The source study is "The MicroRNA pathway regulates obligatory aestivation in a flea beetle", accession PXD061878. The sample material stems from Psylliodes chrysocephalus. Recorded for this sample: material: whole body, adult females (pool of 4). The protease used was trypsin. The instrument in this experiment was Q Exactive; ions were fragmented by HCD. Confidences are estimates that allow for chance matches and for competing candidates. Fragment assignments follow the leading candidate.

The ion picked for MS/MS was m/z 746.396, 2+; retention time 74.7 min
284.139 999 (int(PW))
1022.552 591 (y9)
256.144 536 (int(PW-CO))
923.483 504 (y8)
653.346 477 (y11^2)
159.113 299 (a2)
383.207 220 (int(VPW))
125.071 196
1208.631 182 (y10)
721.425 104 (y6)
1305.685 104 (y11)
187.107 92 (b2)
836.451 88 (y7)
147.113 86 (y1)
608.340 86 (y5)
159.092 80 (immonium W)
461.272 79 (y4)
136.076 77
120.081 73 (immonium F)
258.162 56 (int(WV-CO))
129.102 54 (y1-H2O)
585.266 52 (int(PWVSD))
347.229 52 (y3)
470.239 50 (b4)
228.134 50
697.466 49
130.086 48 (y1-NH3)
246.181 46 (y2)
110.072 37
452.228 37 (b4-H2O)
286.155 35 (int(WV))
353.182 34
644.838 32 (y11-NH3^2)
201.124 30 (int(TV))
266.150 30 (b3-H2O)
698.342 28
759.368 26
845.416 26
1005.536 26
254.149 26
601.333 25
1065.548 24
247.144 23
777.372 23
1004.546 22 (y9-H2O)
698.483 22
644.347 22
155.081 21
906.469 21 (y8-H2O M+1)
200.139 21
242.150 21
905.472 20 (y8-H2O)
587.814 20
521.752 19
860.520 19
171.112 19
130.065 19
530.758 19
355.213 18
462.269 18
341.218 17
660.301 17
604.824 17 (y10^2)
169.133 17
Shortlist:
- SVPWVSDLFNTVK, firm
Modified residues: none; Formula: C70H106N16O20; Calculated mass: 1490.7769 Da; Matched intensity: 84%; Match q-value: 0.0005; Stretches of unproven order: S1-V2
Further peaks fit a co-eluting peptide: GGLITFHGPGQLVVYPILNLK/3 at m/z 746.10, with 228.134: b3 | 341.218: b4 | 697.466: y6 | 860.520: y7 | 1065.548: b11